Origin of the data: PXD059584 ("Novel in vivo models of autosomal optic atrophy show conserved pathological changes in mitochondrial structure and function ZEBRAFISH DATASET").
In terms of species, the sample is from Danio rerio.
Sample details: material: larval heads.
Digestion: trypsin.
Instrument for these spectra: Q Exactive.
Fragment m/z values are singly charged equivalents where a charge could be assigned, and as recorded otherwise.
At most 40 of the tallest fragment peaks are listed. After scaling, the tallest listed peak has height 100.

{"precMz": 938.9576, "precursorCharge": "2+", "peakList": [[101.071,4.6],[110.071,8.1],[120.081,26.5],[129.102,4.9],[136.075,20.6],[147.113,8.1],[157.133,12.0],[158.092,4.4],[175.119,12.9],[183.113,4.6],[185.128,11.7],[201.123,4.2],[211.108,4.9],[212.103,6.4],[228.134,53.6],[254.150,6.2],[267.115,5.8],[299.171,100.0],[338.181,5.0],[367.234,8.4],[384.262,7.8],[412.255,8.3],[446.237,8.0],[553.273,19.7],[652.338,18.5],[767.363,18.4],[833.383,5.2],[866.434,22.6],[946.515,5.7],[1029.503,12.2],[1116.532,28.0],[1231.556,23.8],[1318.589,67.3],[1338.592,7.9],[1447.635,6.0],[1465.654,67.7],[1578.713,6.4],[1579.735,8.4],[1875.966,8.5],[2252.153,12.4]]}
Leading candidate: LNALFSDSYVDVSQYR (99%)
Mods: none | Calculated monoisotopic mass: 1875.9003 Da | Precursor mass error: +0.2 ppm | Bonds covered: 13 of 15 | From protein: Nuclear cap-binding protein subunit 2 (ncbp2, Q8JGR6) | Residues: 5-20 | Taxon: Danio rerio | Stretches of unproven order: L1-N2, S13-Q14
Assigned peaks: 101.071 is imm(Q) | 120.081 is imm(F) | 136.075 is imm(Y) | 157.133 is int. AL-CO | 158.092 is y1-NH3 | 175.119 is y1 | 185.128 is int. AL | 211.108 is b2-NH3 | 228.134 is b2 | 299.171 is b3 | 338.181 is y2 | 384.262 is a4 | 412.255 is b4 | 446.237 is int. NALF | 553.273 is y4 | 652.338 is y5 | 767.363 is y6 | 866.434 is y7 | 1029.503 is y8 | 1116.532 is y9 | 1231.556 is y10 | 1318.589 is y11 | 1447.635 is y12-H2O | 1465.654 is y12